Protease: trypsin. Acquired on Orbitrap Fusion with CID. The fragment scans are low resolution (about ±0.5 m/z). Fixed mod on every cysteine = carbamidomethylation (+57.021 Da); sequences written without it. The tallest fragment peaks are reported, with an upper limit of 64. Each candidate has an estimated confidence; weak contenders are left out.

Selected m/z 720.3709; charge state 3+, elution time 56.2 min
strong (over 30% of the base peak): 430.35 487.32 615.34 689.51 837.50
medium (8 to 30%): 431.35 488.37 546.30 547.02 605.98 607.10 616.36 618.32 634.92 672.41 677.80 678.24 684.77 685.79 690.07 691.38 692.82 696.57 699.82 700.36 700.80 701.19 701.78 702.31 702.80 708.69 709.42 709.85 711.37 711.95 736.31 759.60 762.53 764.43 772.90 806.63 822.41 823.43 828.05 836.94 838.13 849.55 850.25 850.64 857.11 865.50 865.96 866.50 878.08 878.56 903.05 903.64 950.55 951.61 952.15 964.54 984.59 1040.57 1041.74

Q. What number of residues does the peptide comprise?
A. A total of 19 residues.

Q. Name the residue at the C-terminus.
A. That is arginine (R).

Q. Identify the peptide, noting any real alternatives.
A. AKVNYLPYGIDYFQGPTGR
Match probability: 99%

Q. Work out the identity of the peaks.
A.
430.35: y4
431.35: y4+i
487.32: y5
488.37: y5+i
605.98: y11^2
615.34: y6
616.36: y6+i
689.51: b6
762.53: y7
964.54: b17^2
1040.57: y9
1041.74: y9+i

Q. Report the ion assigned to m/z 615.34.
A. The peak at m/z 615.34 is assigned to y6, which represents the last 6 residues (QGPTGR), charge 1+.

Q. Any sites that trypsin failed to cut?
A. It contains 1, located after K2.